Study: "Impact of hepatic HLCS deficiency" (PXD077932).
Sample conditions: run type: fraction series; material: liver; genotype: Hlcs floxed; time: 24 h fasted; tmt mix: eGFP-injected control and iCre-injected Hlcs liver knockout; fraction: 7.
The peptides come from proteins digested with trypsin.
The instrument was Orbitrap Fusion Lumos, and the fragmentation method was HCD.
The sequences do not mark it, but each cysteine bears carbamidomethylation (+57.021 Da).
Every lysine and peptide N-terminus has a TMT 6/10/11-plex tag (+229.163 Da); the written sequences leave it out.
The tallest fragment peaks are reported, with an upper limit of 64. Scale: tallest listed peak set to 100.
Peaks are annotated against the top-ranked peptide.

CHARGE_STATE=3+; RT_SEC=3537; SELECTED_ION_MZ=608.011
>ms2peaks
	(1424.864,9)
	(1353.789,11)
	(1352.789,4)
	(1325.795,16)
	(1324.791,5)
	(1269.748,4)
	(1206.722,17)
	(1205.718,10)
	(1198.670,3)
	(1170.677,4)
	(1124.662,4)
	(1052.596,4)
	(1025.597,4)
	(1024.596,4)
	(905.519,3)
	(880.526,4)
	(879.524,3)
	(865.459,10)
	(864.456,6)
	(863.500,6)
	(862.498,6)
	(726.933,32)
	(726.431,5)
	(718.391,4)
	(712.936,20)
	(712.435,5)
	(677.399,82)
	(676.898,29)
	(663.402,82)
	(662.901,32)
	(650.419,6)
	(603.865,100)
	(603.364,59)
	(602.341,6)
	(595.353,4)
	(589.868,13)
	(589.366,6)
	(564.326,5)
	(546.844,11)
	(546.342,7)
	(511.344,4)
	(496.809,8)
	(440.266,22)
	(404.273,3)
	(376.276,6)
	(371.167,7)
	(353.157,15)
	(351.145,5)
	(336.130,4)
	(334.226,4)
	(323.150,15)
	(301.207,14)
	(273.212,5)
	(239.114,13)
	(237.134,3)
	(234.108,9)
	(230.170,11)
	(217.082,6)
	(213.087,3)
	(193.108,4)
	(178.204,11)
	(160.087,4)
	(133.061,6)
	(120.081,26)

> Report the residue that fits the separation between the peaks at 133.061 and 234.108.
The spacing of 101.047 matches threonine (T), whose residue mass is 101.048.

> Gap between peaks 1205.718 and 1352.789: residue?
It works out to 147.071, which fits phenylalanine (F) (residue mass 147.068).

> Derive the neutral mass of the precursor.
The calculation (m/z − 1.00728) × 3 returns 1821.011 Da.

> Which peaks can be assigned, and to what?
120.081: F immonium, 133.061: y1+, 217.082: y2-NH3+, 230.170: tag ion, 234.108: y2+, 273.212: a1+, 301.207: b1+, 334.226: b4++, 353.157: y3-H2O+, 371.167: y3+, 440.266: b6++, 496.809: b7++, 511.344: b3+, 546.342: b8++, 603.364: b9++, 650.419: b4-NH3+, 676.898: b10++, 726.431: b11++, 862.498: b6-NH3+, 863.500: b6-NH3+ M+1, 879.524: b6+, 880.526: b6+ M+1, 1205.718: b9+, 1324.791: a10+, 1352.789: b10+

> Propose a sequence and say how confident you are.
APIRPDIVNFVHTN 0.99